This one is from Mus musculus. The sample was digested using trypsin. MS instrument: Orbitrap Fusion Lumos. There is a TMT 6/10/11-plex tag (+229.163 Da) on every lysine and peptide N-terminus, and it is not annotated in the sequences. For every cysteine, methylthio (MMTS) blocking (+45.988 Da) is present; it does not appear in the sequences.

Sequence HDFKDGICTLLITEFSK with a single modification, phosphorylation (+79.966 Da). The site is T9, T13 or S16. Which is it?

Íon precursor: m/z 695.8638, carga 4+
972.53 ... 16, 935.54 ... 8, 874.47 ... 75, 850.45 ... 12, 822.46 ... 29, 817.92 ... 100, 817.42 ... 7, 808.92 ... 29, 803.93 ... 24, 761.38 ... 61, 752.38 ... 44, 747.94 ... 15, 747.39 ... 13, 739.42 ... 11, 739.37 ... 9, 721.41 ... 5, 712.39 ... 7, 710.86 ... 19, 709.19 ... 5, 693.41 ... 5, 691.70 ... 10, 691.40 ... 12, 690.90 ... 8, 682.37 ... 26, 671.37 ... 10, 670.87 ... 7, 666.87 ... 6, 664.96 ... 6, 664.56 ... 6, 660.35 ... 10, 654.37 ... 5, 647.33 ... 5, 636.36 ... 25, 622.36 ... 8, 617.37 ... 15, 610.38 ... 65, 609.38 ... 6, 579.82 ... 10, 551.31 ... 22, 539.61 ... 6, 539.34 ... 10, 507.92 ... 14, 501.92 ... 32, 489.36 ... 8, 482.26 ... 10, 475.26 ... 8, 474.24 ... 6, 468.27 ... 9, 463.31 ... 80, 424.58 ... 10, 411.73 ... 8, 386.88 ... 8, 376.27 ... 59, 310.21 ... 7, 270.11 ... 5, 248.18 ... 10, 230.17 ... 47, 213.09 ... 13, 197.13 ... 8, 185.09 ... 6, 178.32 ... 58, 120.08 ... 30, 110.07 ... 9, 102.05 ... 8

Supporting ion data: y2 at 463.31, y3 at 610.38 and y4 at 739.42. Fit: T13, not S16. Placement on T13 fits b9^2 at 761.38, b10^2 at 817.92 and b11^2 at 874.47; placement on T9 does not. Modification site T13, peptide HDFKDGICTLLIT[Phospho]EFSK.

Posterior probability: 0.99
Assigned peaks: {"817.92": "b10^2", "463.31": "y2", "874.47": "b11^2", "610.38": "y3", "761.38": "b9^2", "376.27": "y1", "230.17": "tag ion", "752.38": "b9-H2O^2", "120.08": "imm. F", "822.46": "y5-H3PO4", "808.92": "b10-H2O^2", "636.36": "b7^2", "551.31": "b5^2", "710.86": "b8^2", "972.53": "b13-H3PO4^2", "507.92": "b9^3", "739.42": "y4", "424.58": "b7^3", "579.82": "b6^2", "671.37": "precursor-H3PO4^4", "482.26": "b2", "110.07": "imm. H", "468.27": "y6-H3PO4^2", "935.54": "y6-H3PO4", "102.05": "imm. E", "386.88": "b6^3", "411.73": "y5-H3PO4^2", "474.24": "b8^3", "721.41": "y4-H2O"}